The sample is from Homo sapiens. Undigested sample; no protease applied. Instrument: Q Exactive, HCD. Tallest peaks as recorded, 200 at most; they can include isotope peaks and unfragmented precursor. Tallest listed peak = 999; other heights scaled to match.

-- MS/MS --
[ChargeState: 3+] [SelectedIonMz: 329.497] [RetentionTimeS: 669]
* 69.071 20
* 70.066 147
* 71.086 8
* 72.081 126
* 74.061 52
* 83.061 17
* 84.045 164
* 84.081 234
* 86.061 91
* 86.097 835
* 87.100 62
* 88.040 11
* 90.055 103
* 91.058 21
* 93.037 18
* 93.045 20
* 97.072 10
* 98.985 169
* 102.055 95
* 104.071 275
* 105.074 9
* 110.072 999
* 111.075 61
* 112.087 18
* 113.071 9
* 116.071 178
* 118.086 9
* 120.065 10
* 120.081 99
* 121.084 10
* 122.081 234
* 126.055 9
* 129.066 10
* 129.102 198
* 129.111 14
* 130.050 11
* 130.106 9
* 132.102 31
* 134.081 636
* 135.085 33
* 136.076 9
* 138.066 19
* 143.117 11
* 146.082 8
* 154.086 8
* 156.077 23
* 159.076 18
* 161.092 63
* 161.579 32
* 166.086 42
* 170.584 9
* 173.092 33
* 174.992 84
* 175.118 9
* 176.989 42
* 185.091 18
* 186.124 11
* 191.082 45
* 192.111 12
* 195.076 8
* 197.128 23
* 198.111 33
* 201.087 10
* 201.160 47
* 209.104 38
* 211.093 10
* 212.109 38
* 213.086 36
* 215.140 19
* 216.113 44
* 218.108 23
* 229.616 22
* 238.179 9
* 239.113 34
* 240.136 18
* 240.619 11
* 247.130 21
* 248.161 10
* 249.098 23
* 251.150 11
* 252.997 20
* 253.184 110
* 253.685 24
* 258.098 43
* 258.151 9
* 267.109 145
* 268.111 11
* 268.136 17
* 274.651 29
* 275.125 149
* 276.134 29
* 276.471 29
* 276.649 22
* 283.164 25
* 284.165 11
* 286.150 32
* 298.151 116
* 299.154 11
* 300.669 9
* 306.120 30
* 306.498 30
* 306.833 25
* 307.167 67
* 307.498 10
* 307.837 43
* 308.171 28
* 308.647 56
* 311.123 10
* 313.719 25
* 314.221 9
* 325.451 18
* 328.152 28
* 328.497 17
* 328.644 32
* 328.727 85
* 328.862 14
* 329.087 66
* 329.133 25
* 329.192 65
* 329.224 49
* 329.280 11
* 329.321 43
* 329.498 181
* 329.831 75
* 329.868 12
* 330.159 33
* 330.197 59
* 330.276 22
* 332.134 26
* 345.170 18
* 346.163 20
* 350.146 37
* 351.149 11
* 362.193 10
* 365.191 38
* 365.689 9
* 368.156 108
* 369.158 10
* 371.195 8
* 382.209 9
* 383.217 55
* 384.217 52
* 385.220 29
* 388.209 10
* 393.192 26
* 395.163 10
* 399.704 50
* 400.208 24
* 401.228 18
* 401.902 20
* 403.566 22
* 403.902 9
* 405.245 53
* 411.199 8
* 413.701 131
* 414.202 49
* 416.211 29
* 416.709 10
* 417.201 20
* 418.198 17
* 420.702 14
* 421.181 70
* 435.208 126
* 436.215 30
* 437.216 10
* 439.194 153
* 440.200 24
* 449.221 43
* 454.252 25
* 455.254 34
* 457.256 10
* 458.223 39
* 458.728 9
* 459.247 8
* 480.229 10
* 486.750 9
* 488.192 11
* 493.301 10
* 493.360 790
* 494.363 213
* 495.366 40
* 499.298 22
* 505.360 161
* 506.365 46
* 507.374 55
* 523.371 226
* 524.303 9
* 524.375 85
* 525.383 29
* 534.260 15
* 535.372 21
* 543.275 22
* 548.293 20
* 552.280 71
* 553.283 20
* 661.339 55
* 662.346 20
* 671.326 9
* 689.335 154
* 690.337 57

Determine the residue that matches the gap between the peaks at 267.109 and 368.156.
That is a gap of 101.047, so it matches threonine (T) (residue mass 101.048).

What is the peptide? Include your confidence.
HETALHHAA - 0.99

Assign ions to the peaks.
110.072	imm. H
86.097	imm. L/I
329.498	parent^3+
84.045	imm. E-18
689.335	b6
439.194	b4
267.109	b2
413.701	b7^2+
435.208	y4
298.151	y3
368.156	b3
90.055	y1
102.055	imm. E
329.831	parent^3+ M+1
552.280	b5
421.181	b4-18
161.092	y2
87.100	imm. L/I M+1
111.075	imm. H M+1
690.337	b6 M+1
661.339	a6
74.061	imm. T
414.202	b7^2+ M+1
449.221	b8^2+
350.146	b3-18
239.113	a2
436.215	y4 M+1
274.651	y5^2+
416.211	y8-18^2+
440.200	b4 M+1
249.098	b2-18
218.108	y4^2+
91.058	y1 M+1
346.163	internal HHA
662.346	a6 M+1
548.293	y5
553.283	b5 M+1
417.201	y4-18
345.170	b6^2+
268.111	b2 M+1
351.149	b3-18 M+1
299.154	y3 M+1
211.093	b4-18^2+
388.209	internal LHH
416.709	y8-18^2+ M+1
437.216	y4 M+2
369.158	b3 M+1
671.326	b6-18
411.199	a4
459.247	internal ALHH